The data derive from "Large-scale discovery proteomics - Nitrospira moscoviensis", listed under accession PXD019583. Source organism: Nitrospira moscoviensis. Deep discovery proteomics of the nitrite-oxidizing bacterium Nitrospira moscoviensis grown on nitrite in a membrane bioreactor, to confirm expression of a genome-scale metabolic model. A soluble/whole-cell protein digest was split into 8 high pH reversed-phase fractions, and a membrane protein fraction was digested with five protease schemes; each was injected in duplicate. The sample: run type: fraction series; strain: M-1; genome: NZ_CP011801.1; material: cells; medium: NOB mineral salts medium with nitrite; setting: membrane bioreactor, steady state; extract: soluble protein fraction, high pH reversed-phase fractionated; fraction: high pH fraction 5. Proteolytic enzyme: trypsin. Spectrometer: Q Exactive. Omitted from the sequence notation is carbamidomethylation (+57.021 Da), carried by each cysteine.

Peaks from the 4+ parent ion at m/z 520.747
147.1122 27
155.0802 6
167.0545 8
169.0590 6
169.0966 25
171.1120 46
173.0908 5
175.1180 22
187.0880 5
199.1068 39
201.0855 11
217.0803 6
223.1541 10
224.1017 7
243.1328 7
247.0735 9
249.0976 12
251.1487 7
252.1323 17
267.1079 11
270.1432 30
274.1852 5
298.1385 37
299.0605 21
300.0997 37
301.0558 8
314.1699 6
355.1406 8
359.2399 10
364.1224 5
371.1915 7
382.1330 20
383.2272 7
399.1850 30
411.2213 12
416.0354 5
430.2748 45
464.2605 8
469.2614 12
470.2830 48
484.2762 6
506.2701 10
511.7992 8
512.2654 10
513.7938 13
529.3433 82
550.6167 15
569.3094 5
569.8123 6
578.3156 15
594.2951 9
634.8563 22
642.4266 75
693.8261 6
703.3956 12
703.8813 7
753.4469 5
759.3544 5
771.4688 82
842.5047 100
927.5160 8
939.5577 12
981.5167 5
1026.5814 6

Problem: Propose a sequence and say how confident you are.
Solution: [Gln->pyro-Glu]-QGMMDEHIEVGHRFPSVK
Probability correct: 99%

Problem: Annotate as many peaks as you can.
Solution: y1 at 147.11 | b2 at 169.06 | b3 at 300.10 | y8^2+ at 464.26 | y12^3+ at 469.26 | y9^2+ at 513.79 | y14^3+ at 550.62 | y10-H2O^2+ at 569.31 | y10-H2O^2+ isotope at 569.81 | y10^2+ at 578.32 | y15^3+ at 594.30 | y11^2+ at 634.86 | y8 at 927.52 | y9 at 1026.58
Probable co-eluting peptide: TPAEIVAALR (2+), giving y1 at 175.12 | b2 at 199.11 | b3 at 270.14 | y3 at 359.24 | b4 at 399.19 | y4 at 430.27 | y5 at 529.34 | y6 at 642.43 | y7 at 771.47 | y8 at 842.50 | y9 at 939.56